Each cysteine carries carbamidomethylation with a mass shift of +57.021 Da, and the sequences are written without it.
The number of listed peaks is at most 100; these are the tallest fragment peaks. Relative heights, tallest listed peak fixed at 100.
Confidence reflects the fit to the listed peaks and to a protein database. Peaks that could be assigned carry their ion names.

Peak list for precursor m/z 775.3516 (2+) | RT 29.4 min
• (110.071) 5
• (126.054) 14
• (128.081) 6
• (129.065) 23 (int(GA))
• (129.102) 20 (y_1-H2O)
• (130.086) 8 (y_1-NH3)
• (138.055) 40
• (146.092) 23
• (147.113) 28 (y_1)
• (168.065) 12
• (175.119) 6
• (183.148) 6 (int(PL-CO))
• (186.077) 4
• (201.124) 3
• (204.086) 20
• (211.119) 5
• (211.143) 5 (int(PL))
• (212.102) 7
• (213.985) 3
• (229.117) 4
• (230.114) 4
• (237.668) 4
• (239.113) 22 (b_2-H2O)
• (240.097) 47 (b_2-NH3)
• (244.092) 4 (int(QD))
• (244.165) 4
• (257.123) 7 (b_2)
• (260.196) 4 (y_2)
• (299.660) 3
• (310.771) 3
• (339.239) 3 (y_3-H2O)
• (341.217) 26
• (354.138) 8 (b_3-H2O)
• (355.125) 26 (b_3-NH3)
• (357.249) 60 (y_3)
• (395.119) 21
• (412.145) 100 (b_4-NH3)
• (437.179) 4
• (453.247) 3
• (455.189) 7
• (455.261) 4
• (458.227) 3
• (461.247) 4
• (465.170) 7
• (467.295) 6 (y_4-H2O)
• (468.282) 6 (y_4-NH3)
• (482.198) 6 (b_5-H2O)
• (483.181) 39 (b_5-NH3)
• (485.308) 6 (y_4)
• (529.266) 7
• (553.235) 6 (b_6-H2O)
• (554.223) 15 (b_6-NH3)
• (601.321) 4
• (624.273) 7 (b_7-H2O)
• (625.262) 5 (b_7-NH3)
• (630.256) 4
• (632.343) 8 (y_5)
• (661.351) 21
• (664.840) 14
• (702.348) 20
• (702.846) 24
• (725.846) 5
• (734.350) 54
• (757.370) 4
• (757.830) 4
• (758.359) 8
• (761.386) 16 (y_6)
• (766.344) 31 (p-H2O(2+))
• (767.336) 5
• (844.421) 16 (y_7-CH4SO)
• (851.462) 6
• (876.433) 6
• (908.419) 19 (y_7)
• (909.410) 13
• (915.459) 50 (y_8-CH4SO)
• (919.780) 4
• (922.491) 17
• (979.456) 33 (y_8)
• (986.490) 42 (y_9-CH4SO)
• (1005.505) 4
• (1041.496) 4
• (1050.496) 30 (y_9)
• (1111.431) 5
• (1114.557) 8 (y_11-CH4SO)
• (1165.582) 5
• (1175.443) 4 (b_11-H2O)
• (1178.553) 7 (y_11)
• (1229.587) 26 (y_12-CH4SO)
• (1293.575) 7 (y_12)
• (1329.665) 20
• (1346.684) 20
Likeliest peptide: QQDGAAAM(ox)EM(ox)QPLK (0.99)
Chemical formula: C62H104N18O24S2
Calculated mass: 1548.6912 Da
Intensity explained: 59%
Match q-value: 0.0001
Protein match: Plasma membrane calcium-transporting ATPase 2 (Atp2b2, Q9R0K7)
Residues: 305-318
Species: Mus musculus
Neutral mass: 1548.689 Da

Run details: Sample species: Mus musculus. Experimental condition: material: whole brain; genotype: wild type (Grb2 fl/fl control). Digest: trypsin. MS/MS on Q Exactive Plus, fragmentation by HCD.